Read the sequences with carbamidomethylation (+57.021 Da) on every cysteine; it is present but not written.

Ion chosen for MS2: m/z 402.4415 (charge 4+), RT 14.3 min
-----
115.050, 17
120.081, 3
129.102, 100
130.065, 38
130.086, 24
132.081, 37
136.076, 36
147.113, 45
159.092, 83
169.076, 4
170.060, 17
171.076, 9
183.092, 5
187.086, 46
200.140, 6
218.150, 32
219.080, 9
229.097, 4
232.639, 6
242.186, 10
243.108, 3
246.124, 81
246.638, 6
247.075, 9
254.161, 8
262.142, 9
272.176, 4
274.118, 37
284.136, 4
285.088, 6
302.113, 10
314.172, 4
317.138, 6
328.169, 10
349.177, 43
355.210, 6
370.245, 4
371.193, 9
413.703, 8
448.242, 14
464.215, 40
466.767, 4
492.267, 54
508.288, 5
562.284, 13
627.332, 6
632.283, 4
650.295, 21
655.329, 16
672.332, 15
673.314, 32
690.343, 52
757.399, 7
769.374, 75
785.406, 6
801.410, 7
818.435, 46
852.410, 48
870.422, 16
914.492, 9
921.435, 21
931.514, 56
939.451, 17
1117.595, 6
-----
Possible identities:
1) RPTHYNTSWDMAK	confident
Error: +0.7 ppm | Bonds covered: 10 of 12 | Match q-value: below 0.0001 | Protein: Alpha-mannosidase (SMACR_00353, A0A8S8ZHH8) | Residues: 869-881 | Organism: Sordaria macrospora | Neutral mass: 1605.737 Da
Labelled peaks:
mz,ion
129.102,y1-H2O
130.086,y1-NH3
136.076,imm(Y)
147.113,y1
159.092,imm(W)
200.140,y2-H2O
218.150,y2
246.638,b4++
254.161,b2
317.138,y5-NH3++
328.169,b5++
355.210,b3
464.215,y4
492.267,b4
627.332,a5
632.283,y5-H2O
650.295,y5
655.329,b5
769.374,b6
852.410,b7-H2O
870.422,b7
939.451,b8-H2O
Apparently also in the isolation window: SWLKQNVSDK, 3+, precursor 402.22. Ions: y2 262.142, b2 274.118, y4 448.242, y5 562.284, y6 690.343, b6 757.399, y7 818.435, y8 931.514, y9 1117.595

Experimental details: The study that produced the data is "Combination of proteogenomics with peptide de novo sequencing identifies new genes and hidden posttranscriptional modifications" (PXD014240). The sample comes from Sordaria macrospora. Experimental condition: strain: R19027 (wild type); genotype: wild type; genome: PRJNA391581; material: mycelium; time: 7 days; medium: BMM liquid medium; method: trypsin digestion, pH 8. Digestion: trypsin.